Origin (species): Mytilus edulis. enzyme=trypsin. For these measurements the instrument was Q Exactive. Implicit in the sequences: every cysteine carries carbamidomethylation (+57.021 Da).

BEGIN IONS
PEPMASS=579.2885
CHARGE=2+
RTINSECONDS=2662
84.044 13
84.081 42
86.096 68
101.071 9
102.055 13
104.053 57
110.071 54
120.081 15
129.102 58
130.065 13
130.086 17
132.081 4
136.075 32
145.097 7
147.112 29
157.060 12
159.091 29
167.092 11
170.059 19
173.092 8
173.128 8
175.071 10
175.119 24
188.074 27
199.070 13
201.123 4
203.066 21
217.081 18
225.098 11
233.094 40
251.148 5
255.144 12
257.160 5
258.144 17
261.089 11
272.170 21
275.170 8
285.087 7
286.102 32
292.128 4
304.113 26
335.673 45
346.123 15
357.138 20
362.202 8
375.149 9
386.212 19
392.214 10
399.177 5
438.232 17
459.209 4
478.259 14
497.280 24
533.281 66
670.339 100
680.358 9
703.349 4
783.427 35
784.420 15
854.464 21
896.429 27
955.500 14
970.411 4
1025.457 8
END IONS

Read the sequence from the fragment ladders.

A precursor at m/z 579.2885 with charge 2+ means a neutral mass of 1156.562 Da.

With water plus a proton (19.018) as the starting point, the y ladder from the C-terminus reads:
y1 175.119: +156.101 = R
y2 272.170: +97.051 = P
y3 386.212: +114.042 = N
y4 533.281: +147.069 = F
y5 670.339: +137.058 = H
y6 783.427: +113.088 = L/I
y7 854.464: +71.037 = A
y8 955.500: +101.036 = T
MH+ minus the last y ion: 202.07 = a gap that fits A + M, or D + S (order open)

b ions read from the N-terminal end; the starting point is a proton (1.007):
b2 203.066: +202.059 = a gap that fits A + M, or D + S (order open)
b3 304.113: +101.047 = T
b4 375.149: +71.036 = A

Combined: [202.059 Da]TALHFNPR. These steps give only the mass of each gap. L stands for leucine or isoleucine, which have the same mass.

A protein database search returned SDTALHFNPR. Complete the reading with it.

Gap 202.059 -> SD (202.059)
Peptide mass: 1156.563 Da (calculated).

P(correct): 0.99
Marked peaks:
670.339: y5
86.096: L/I immonium
533.281: y4
110.071: H immonium
335.673: y5^2
783.427: y6
286.102: b3-18
304.113: b3
175.119: y1
854.464: y7
203.066: b2
272.170: y2
357.138: b4-18
386.212: y3
217.081: internal-DT
120.081: F immonium
955.500: y8
478.259: y8^2
199.070: internal-DT-18
255.144: y2-17
175.071: a2
392.214: y6^2
375.149: b4
173.092: internal-TA
145.097: internal-TA-28
399.177: internal-HFN
251.148: internal-LH